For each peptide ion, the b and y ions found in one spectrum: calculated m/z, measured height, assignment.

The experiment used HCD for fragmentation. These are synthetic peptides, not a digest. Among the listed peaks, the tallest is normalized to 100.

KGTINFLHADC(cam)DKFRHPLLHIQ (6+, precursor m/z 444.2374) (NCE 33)
147.08  100 y1
186.12  58 b2
260.16  37 y2
287.17  66 b3
331.19  2 b6++
360.72  32 y6++
397.22  16 y3
400.26  28 b4
429.25  1 y7++
430.26  7 y10+++
507.30  2 y8++
510.30  11 y4
514.30  5 b5
521.95  8 y12+++
560.29  4 y13+++
580.84  6 y9++
583.97  12 y14+++
623.39  7 y5
629.65  36 y15+++
644.89  8 y10++
647.66  3 b16+++
667.35  6 y16+++
702.40  2 y11++
720.44  8 y6
750.87  4 b13++
782.41  2 y12++
839.93  4 y13++
875.45  8 y14++

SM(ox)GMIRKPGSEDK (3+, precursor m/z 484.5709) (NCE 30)
147.11  20 y1
235.07  8 b2
262.14  14 y2
292.10  6 b3
316.65  5 y6++
458.75  8 y8++
515.29  7 y9++
595.79  5 b11++
609.32  100 y11++
632.29  10 y6
653.30  11 b12++
682.84  8 y12++

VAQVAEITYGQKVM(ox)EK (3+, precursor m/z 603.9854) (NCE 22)
147.11  4 y1
171.11  28 b2
299.17  36 b3
398.24  13 b4
418.22  3 y7++
469.28  4 b5
550.28  5 y9++
606.82  20 y10++
671.34  27 y11++
706.86  100 y12++
756.39  97 y13++
820.42  96 y14++
855.94  36 y15++

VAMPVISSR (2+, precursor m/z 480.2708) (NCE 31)
171.11  24 b2
175.12  6 y1
262.15  1 y2
302.15  1 b3
329.70  34 y6++
349.18  7 y3
395.22  6 y7++
399.21  1 b4
462.27  23 y4
561.34  14 y5
658.39  100 y6
789.43  14 y7
860.47  8 y8

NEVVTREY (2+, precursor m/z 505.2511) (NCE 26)
182.08  6 y1
244.09  68 b2
311.12  2 y2
334.17  3 y5++
343.16  41 b3
350.19  1 b6++
383.71  2 y6++
414.71  1 b7++
442.23  5 b4
448.23  1 y7++
467.22  9 y3
543.28  1 b5
568.27  43 y4
667.34  100 y5
699.38  5 b6
766.41  90 y6
828.42  3 b7
895.45  2 y7

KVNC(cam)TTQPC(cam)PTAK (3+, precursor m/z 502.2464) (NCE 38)
147.11  19 y1
218.15  16 y2
319.20  6 y3
337.17  21 y6++
342.21  10 b3
416.25  100 y4
576.28  22 y5
603.29  12 b5
673.33  88 y6
704.34  4 b6

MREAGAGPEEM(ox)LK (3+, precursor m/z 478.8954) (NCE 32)
147.11  18 y1
260.20  6 y2
273.13  2 b5++
288.15  5 b2
308.65  2 b6++
381.69  91 y6++
407.23  9 y3
410.20  20 y7++
417.19  2 b3
488.23  7 b4
536.27  31 y4
545.25  62 b5
616.29  61 b6
665.32  49 y5
673.31  100 b7
762.37  34 y6
819.39  12 y7

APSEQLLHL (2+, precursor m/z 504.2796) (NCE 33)
132.10  7 y1
169.10  26 b2
256.13  4 b3
269.16  87 y2
382.24  19 y3
385.17  3 b4
438.73  3 b8++
468.76  100 y8++
495.33  12 y4
513.23  4 b5
623.39  14 y5
626.31  4 b6
739.40  5 b7
752.43  24 y6
839.46  98 y7
936.51  12 y8

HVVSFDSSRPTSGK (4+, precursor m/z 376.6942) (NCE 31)
147.11  31 y1
204.13  24 y2
237.13  100 b2
291.17  16 y3
323.19  4 y6++
336.20  41 b3
366.70  7 y7++
392.21  9 y4
410.22  20 y8++
423.24  56 b4
467.73  31 y9++
489.27  18 y5
541.27  4 y10++
570.30  4 b5
645.37  5 y6
732.40  5 y7
934.46  7 y9

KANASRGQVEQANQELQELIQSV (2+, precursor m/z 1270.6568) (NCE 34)
118.09  6 y1
205.12  3 y2
314.18  4 b3
333.18  16 y3
385.22  3 b4
446.26  6 y4
585.30  4 b11++
620.82  4 b12++
628.35  10 b6
677.84  8 b13++
741.87  21 b14++
806.40  50 b15++
813.43  15 b8
862.94  45 b16++
912.50  27 b9
926.97  48 b17++
991.49  100 b18++
1041.54  34 b10
1048.03  65 b19++
1104.57  43 b20++
1168.60  18 b21++
1169.60  20 b11
1212.12  5 b22++
1240.64  15 b12
1354.68  10 b13